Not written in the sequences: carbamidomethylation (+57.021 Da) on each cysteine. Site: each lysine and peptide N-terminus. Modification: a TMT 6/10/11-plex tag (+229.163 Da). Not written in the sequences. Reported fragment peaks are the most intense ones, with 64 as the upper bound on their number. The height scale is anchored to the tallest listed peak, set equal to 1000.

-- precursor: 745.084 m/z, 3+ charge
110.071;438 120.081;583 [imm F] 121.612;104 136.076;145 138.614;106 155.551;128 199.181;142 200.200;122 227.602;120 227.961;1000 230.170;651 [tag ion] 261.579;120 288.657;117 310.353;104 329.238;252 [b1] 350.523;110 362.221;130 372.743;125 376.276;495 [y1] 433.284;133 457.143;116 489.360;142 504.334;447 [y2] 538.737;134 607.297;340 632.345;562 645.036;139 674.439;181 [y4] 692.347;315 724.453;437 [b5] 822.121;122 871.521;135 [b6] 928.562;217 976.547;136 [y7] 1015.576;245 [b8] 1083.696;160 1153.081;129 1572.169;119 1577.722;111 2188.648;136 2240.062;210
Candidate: VPLQGFGSLEGMNGIQK [99%]
Chemical formula: C94[13C]8H167N23[15N]2O28S; Calculated mass: 2232.2342 Da; Bond coverage: 8 of 16; Protein: HECT-type E3 ubiquitin transferase (HUWE1, X2JF73); Protein positions: 5083-5099; Protein's organism: Drosophila melanogaster; Measured neutral mass: 2232.230 Da; Order not fixed by the main ion series: P2-G5, G7-S8, L9-E10, G11-N13, G14-I15

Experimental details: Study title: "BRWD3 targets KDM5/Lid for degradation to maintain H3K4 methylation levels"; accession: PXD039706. Species: Drosophila melanogaster. Recorded for this sample: material: embryos; time: 18-24 h after egg laying; extract: anti-HA immunoprecipitation; mixed conditions: BRWD3-HA IP and Oregon-R control IP, 3 replicates each. Peptides were produced with trypsin as the protease. Measured on Orbitrap Fusion (HCD).